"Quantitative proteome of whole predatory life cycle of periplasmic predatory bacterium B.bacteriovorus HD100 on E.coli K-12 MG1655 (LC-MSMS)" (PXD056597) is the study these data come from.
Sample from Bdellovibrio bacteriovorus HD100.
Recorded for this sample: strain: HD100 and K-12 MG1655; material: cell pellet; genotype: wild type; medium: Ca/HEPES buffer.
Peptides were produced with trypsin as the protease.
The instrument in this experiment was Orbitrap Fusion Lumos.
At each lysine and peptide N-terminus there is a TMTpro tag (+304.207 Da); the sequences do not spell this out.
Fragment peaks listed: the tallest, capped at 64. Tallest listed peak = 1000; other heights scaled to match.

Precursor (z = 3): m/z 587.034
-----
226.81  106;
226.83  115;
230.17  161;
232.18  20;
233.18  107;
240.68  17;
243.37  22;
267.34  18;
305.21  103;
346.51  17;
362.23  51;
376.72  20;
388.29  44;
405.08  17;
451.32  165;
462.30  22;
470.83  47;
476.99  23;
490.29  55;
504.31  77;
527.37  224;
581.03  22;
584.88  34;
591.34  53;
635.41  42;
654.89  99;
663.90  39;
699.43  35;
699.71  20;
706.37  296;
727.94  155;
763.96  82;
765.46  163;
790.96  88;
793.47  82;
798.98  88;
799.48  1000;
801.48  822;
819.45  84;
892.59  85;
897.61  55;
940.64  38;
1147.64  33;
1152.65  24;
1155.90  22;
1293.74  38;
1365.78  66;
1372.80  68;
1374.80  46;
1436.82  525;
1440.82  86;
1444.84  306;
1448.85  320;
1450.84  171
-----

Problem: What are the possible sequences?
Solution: GQTDLGKK [0.99]

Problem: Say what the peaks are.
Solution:
305.21 → cleaved tag
362.23 → b1+
451.32 → y1+
462.30 → a2+
470.83 → y3++
490.29 → b2+
527.37 → y4++
581.03 → parent-H2O+++
584.88 → y5++
591.34 → b3+
635.41 → y6++
654.89 → b7++
699.43 → y7++
706.37 → b4+
819.45 → b5+
940.64 → y3+

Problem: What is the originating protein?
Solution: Adenylate kinase (adk, P61115), residues 41 to 48.

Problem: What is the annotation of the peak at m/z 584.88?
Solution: It is y5++ at m/z 584.88: the last 5 residues (DLGKK), charge 2+.